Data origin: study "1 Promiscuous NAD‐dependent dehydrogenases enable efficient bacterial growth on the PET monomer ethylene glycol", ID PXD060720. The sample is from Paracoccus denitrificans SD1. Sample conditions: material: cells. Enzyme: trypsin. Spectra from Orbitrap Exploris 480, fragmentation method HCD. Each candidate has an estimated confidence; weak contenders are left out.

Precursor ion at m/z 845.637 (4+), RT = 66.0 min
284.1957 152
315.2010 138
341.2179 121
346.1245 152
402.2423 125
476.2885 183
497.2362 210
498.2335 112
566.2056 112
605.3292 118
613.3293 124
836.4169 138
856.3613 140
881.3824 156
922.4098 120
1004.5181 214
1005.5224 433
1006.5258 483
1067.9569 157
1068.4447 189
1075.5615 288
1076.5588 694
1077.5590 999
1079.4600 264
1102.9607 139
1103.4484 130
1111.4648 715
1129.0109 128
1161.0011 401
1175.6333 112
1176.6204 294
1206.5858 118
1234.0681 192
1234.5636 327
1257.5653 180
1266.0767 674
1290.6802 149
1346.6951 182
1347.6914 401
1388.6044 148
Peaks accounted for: 922.4098 -> y7; 1067.9569 -> y18 2+; 1111.4648 -> y19 2+ +S; 1161.0011 -> y20 2+ +V; 1266.0767 -> y22 2+ +PL; 284.1957 -> b3 +GIL; 341.2179 -> b4 +G; 605.3292 -> b6 +YT; 1079.4600 -> y19-CH4SO 2+; 1102.9607 -> y19-NH3 2+; 1234.0681 -> y22-CH4SO 2+; 1257.5653 -> y22-NH3 2+; 346.1245 -> internal TDE; 1234.5636 -> y22-CH4SO 2+ isotope
Matches:
  GILGYTDEPLVSSDFNHDSHSSVFHM[Oxidation]DQTK	0.90
Mods: oxidation on M26 | Protein match: Glyceraldehyde-3-phosphate dehydrogenase (Pden_4465, A1BAI5) | Location: 270-299 | Taxon: Paracoccus denitrificans | Neutral mass: 3378.519 Da | Residues the ladder does not order: G1-L3, Y5-T6, D7-E8, P9-L10, S13-V23, F24-K30